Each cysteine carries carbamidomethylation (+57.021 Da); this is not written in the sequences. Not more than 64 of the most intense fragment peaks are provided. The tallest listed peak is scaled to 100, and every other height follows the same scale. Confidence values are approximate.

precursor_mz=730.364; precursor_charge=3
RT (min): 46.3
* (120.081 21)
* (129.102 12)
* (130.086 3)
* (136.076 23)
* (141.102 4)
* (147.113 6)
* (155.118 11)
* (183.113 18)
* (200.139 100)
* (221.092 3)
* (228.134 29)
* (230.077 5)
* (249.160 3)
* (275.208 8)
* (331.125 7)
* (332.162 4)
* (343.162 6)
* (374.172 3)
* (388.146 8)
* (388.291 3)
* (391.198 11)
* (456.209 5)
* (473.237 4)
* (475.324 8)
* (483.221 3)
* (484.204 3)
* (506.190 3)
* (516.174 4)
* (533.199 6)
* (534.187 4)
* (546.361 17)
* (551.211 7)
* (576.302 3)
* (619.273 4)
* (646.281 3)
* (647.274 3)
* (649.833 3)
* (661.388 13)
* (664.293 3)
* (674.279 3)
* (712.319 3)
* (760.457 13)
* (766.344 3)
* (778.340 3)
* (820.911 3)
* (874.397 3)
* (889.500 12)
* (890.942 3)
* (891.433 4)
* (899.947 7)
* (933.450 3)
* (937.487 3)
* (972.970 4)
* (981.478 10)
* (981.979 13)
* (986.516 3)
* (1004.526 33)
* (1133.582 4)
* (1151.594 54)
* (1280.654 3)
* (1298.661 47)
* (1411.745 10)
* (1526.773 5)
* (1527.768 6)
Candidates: {"NLYGTNDLFFDEVDASIKK": "confident, 99%"}
Calculated mass: 2188.0688 Da | Share of listed intensity explained: 83% | Neutral mass: 2188.070 Da
Marked peaks: 120.08 [imm(F)] | 129.10 [y1-H2O+] | 130.09 [y1-NH3+] | 136.08 [imm(Y)] | 147.11 [y1+] | 200.14 [a2+] | 221.09 [internal YG] | 228.13 [b2+] | 230.08 [internal ND] | 275.21 [y2+] | 331.13 [internal TND] | 343.16 [internal NDL] | 374.17 [b3-NH3+] | 388.15 [internal GTND] | 388.29 [y3+] | 391.20 [b3+] | 475.32 [y4+] | 546.36 [y5+] | 576.30 [y10++] | 646.28 [b6-NH3+] | 649.83 [y11++] | 661.39 [y6+] | 760.46 [y7+] | 778.34 [b7+] | 820.91 [y14++] | 874.40 [b8-NH3+] | 889.50 [y8+] | 890.94 [y16-H2O++] | 899.95 [y16++] | 972.97 [y17-NH3++] | 981.48 [y17++] | 981.98 [y17++ M+1] | 986.52 [y9-H2O+] | 1004.53 [y9+] | 1133.58 [y10-H2O+] | 1151.59 [y10+] | 1280.65 [y11-H2O+] | 1298.66 [y11+] | 1411.75 [y12+] | 1526.77 [y13+] | 1527.77 [y13+ M+1]

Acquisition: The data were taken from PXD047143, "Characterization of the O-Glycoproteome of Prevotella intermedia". This one is from Prevotella intermedia ATCC 25611 = DSM 20706. The digestion used trypsin. The experiment used Orbitrap Fusion Lumos as its mass spectrometer.